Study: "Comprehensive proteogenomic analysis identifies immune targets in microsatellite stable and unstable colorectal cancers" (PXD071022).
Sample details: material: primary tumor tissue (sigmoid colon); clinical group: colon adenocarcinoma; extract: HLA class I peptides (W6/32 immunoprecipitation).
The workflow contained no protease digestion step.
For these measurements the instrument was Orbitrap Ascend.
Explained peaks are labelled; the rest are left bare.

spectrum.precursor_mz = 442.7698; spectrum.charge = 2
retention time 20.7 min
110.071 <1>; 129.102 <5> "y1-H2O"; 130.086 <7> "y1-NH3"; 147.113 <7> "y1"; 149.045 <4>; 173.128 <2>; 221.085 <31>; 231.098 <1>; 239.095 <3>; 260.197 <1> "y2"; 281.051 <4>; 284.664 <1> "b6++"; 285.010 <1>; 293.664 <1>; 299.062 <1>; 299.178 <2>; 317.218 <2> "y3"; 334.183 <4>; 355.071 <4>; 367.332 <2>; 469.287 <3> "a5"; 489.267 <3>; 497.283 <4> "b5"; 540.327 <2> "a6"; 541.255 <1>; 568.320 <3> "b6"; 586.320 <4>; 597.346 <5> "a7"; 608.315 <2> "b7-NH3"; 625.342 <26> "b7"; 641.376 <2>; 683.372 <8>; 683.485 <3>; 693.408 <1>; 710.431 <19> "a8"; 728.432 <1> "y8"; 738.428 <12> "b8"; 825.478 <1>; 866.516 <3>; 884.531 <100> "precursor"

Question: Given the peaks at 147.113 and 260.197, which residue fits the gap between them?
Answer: Gap of 113.084 observed, consistent with residue mass 113.084 for leucine or isoleucine (L/I).

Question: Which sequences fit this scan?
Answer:
1. RSGPVAGIK, almost certain

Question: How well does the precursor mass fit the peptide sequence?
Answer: theoretical_mz=442.7693; error=+1.2 ppm.

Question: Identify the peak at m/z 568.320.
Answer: m/z 568.320 is labelled b6, which refers to the first 6 residues (RSGPVA), charge 1+.